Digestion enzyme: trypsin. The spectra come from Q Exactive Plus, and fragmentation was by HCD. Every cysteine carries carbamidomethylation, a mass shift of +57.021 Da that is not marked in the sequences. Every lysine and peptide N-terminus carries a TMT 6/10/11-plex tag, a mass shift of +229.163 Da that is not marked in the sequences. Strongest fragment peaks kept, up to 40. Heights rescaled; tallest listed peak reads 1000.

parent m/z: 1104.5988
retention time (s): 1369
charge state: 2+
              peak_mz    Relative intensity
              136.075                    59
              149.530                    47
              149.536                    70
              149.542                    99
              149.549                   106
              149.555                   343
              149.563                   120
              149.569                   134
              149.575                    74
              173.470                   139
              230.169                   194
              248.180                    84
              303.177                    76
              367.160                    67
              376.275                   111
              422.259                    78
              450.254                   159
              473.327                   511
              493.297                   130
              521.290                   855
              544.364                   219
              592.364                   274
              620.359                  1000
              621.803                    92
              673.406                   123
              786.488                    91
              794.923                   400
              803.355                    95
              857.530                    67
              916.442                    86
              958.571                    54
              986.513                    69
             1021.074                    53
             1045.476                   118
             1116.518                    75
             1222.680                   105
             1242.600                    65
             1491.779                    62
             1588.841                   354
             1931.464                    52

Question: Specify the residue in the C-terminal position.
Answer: Lysine, written K.

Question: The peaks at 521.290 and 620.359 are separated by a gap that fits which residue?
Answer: Here the gap is 99.069, a match for valine (V) with its residue mass of 99.068.

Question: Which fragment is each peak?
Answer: 620.359 is b4 | 521.290 is b3 | 473.327 is y2 | 794.923 is y13++ | 1588.841 is y13 | 592.364 is a4 | 544.364 is y3 | 230.169 is whole tag | 450.254 is b2 | 493.297 is a3 | 673.406 is y4 | 376.275 is y1 | 1222.680 is y9 | 786.488 is y5 | 422.259 is a2 | 986.513 is b8 | 367.160 is PPGD internal | 857.530 is y6 | 1491.779 is y12 | 136.075 is immonium Y | 958.571 is y7

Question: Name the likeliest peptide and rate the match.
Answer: GYAVPPGDTYTAIEAPK (confidence 99%)